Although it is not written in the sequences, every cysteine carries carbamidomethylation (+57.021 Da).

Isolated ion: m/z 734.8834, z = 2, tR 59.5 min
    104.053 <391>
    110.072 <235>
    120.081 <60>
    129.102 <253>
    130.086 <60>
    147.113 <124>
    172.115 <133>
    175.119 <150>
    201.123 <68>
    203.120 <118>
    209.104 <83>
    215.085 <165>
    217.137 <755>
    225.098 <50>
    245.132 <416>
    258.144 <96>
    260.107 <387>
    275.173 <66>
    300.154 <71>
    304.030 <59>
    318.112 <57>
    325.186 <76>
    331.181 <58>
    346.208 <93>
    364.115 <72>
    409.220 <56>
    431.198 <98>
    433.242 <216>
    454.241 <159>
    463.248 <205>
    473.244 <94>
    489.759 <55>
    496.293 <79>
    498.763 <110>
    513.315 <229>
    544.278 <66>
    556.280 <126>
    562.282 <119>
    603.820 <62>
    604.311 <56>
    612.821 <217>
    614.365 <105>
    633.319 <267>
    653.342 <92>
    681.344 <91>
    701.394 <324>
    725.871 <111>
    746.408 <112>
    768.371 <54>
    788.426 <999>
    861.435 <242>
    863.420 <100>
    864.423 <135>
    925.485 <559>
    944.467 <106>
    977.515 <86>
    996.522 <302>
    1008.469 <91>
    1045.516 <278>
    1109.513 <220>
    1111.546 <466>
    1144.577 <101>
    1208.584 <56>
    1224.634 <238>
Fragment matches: M immonium at 104.053 | H immonium at 110.072 | y1 at 175.119 | internal AH at 209.104 | a2 at 217.137 | internal HS at 225.098 | b2 at 245.132 | internal IDA at 300.154 | y8-H2O²⁺ at 454.241 | y8²⁺ at 463.248 | b4 at 473.244 | y9-H2O²⁺ at 489.759 | y4-NH3 at 496.293 | y9²⁺ at 498.763 | y4 at 513.315 | b5 at 544.278 | y10²⁺ at 556.280 | y11-H2O²⁺ at 603.820 | y11-NH3²⁺ at 604.311 | y11²⁺ at 612.821 | y5 at 614.365 | a6 at 653.342 | b6 at 681.344 | y6 at 701.394 | precursor-H2O²⁺ at 725.871 | b7 at 768.371 | y7 at 788.426 | y8 at 925.485 | y9 at 996.522 | y10 at 1111.546 | y11 at 1224.634
Possible sequences:
1. MIIDAHSSTPLQR	99%
Modified residues: none
Formula: C62H105N19O20S
Intensity explained: 62%
Bonds covered: 9 of 12
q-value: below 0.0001
Protein match: Flavin reductase like domain-containing protein (HCBAA847_0993, A0AAI8QG30)
Residues: 1-13
Species: Helicobacter cinaedi
Observed mass: 1467.752 Da

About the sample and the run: The sample was prepared from Helicobacter cinaedi CCUG 18818 = ATCC BAA-847. Cleavage enzyme: trypsin. MS instrument: Q Exactive HF.